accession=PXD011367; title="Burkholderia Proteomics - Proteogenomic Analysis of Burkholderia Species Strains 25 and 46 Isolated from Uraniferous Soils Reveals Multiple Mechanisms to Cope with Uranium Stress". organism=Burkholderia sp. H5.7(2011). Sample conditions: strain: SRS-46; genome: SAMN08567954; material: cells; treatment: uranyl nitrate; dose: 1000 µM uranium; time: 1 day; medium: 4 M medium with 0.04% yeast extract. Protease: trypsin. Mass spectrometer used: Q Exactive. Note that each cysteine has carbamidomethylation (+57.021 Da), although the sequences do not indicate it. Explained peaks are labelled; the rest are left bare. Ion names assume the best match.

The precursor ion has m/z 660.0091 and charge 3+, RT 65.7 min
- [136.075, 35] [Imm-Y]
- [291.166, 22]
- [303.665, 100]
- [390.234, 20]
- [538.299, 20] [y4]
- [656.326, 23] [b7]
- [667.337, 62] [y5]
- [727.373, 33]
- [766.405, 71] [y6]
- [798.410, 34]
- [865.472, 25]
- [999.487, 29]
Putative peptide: ADIAGDINESLIVELYSR
Assignment confidence: uncertain, 60%
Runners-up: anything else (uncertain, 40%)
Neutral mass: 1977.005 Da